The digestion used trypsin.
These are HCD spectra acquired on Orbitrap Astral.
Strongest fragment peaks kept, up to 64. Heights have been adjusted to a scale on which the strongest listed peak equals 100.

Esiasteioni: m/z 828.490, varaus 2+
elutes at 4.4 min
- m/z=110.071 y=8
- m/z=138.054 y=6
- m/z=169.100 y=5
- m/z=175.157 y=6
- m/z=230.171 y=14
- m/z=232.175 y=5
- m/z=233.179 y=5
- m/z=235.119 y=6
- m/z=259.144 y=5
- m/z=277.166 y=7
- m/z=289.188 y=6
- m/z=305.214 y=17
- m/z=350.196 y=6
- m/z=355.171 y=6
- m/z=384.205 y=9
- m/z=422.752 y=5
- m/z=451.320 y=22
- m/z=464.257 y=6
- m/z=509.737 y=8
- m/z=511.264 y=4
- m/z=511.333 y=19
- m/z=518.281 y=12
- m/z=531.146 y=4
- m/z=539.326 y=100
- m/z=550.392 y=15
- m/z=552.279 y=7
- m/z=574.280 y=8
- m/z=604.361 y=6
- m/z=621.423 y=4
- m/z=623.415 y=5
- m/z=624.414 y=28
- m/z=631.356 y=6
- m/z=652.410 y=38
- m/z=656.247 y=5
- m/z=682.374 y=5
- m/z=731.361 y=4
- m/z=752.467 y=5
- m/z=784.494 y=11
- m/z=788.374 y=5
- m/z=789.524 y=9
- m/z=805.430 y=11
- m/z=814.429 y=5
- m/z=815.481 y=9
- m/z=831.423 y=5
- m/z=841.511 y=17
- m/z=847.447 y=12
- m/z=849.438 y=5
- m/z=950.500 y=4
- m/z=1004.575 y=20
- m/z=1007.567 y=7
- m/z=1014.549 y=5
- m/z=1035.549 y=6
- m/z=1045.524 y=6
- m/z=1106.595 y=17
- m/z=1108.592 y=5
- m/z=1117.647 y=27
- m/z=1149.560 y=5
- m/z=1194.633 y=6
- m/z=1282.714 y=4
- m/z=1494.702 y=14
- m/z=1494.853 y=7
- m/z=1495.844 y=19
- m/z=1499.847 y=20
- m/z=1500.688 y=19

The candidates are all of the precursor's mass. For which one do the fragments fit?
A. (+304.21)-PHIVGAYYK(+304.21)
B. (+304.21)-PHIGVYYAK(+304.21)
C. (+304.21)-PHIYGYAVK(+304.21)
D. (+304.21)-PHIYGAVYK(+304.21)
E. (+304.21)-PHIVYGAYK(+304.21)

C fits best.

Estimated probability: 0.99
Interpreted peaks: 539.326: b2+ | 652.410: b3+ | 624.414: a3+ | 1117.647: y7+ | 451.320: y1+ | 1004.575: y6+ | 511.333: a2+ | 305.214: tag ion | 841.511: y5+ | 1106.595: b7+ | 550.392: y2+ | 518.281: b6++ | 784.494: y4+ | 815.481: b4+ | 110.071: Imm-H | 1007.567: a6+ | 1035.549: b6+ | 621.423: y3+